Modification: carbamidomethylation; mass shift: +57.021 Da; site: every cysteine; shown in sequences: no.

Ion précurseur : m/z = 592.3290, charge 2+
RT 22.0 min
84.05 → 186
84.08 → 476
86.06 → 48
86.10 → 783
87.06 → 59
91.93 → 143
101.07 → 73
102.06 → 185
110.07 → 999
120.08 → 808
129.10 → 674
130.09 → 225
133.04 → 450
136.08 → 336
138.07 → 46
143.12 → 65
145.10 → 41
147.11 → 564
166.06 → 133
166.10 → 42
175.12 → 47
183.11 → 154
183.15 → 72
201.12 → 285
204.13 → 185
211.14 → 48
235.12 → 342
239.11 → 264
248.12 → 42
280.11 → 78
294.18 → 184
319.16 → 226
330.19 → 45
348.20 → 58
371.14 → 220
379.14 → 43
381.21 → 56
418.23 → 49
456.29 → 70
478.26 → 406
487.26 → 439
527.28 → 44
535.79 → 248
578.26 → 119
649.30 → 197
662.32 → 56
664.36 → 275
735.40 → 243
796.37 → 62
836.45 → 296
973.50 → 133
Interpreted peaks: 147.11 -> y1 +K; 294.18 -> y2 +F; 381.21 -> y3 +S; 664.36 -> y6 +PSV; 735.40 -> y7 +A; 836.45 -> y8 +T; 487.26 -> y9++ +H; 535.79 -> y10++ +P; 211.14 -> b2 +LP; 348.20 -> b3 +H; 129.10 -> y1-H2O; 130.09 -> y1-NH3; 478.26 -> y9-H2O++; 330.19 -> b3-H2O; 183.15 -> a2; 235.12 -> int(PH); 239.11 -> int(HT); 84.08 -> imm. K-NH3; 86.10 -> imm. L/I; 110.07 -> imm. H; 120.08 -> imm. F
ID: LPHTAPSVSFK [0.99]
Modifications: none
Formula: C55H86N14O15
Monoisotopic mass: 1182.6397 Da
Precursor mass error: +3.2 ppm
Intensity explained: 66%
Bond coverage: 8 of 10
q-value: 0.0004
From protein: Integrin alpha-2 (Itga2, Q62469)
Position in protein: 1025-1035
Species: Mus musculus
Neutral mass: 1182.643 Da
Residues whose order the peaks leave open: P6-V8

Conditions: The sample material stems from Mus musculus. Sample conditions: strain: GAN-KP gastric cancer cells; material: extracellular vesicles from conditioned medium. The protease used was trypsin. Which instrument? Q Exactive.